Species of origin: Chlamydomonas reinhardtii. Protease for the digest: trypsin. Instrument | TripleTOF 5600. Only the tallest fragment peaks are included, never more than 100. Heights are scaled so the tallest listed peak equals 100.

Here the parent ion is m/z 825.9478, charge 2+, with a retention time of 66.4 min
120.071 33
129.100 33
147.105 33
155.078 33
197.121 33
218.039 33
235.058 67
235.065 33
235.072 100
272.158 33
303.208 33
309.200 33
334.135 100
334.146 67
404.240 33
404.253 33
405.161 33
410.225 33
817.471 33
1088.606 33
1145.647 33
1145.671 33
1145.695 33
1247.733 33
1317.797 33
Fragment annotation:
mz,ion
235.07,b2
303.21,y3
334.15,b3
404.25,y4
817.47,y8
1145.65,y12
Best hit: SM[Oxidation]VATGSALVNTVTGVK
Match confidence: 0.90
Molecular formula: C69H123N19O25S
Error: +9.2 ppm
Backbone bonds with an ion: 6 of 16
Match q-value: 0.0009
Order taken from the database: S1-M2, A4-T5, G6-L9, V10-V13, G15-K17